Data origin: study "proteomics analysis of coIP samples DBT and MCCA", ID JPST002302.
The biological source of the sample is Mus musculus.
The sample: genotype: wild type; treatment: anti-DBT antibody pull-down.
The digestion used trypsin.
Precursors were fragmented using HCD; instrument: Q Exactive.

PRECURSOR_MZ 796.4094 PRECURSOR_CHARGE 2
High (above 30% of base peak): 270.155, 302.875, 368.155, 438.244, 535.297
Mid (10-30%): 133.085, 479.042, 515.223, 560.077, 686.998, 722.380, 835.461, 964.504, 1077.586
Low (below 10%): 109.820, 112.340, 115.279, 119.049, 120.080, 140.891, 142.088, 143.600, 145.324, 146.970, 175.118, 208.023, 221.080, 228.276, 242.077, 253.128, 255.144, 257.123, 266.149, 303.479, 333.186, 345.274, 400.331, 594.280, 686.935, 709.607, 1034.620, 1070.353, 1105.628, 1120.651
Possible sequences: {"(pyro)-QQQFLEIFLEGTR": 0.99}
PTMs: cyclisation to pyroglutamate on the N-terminus | Monoisotopic mass: 1590.8042 Da | Precursor mass error: +0.0 ppm | Matched intensity: 22% | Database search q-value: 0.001 | Measured neutral mass: 1590.804 Da | Stretches of unproven order: Q1-Q3, F8-E10, G11-T12
Fragment matches: 175.118 [y1], 333.186 [y3], 722.380 [y6], 835.461 [y7], 964.504 [y8], 1077.586 [y9], 368.155 [b3], 515.223 [b4], 120.080 [imm. F]